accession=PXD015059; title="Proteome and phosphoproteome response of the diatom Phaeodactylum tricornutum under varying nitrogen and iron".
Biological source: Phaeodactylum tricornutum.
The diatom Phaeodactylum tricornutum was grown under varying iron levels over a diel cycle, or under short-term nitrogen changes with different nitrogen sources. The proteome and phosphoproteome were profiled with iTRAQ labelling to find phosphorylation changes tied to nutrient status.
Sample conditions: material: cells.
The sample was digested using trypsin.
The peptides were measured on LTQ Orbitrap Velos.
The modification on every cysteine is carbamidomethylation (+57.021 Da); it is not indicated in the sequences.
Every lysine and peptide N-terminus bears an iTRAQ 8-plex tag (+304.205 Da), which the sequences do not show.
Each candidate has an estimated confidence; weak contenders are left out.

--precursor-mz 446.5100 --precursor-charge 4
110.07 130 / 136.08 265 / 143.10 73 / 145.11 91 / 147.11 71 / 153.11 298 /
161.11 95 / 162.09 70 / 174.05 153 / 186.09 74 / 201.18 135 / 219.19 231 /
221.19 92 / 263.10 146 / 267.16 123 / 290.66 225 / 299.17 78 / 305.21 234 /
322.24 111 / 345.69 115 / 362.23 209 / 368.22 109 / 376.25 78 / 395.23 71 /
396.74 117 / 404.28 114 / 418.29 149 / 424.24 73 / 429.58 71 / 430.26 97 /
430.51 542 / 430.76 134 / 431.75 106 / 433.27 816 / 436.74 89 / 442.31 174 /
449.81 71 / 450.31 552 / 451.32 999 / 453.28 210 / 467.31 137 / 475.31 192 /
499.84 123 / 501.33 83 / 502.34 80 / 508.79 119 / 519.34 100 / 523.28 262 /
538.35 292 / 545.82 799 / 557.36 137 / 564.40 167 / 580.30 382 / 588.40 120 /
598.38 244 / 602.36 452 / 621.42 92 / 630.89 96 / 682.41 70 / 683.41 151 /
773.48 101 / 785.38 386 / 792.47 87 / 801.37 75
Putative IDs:
#1 GAM(ox)LGQLGHFK (confidence 0.99)
PTMs: oxidation on M3 | Molecular formula: C66[13C]14H131N21[15N]2O20S | Calculated monoisotopic mass: 1782.0072 Da | Error: +2.1 ppm | Bonds covered: 9 of 10 | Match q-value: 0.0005 | Protein: Formidase (PHATRDRAFT_54476, B7FYS6) | Protein positions: 204-214 | Organism: Phaeodactylum tricornutum | Measured neutral mass: 1782.011 Da
Annotation: 110.07 [immonium H], 299.17 [int. LGQ], 305.21 [tag ion], 362.23 [b1], 368.22 [y3^2], 396.74 [y4^2], 430.51 [prec-CH4SO^4], 430.76 [prec-CH4SO^4 iso1], 433.27 [b2], 451.32 [y1], 453.28 [y5^2], 508.79 [y6-NH3^2], 545.82 [y7^2], 580.30 [b3], 598.38 [y2], 602.36 [y8^2], 792.47 [y4]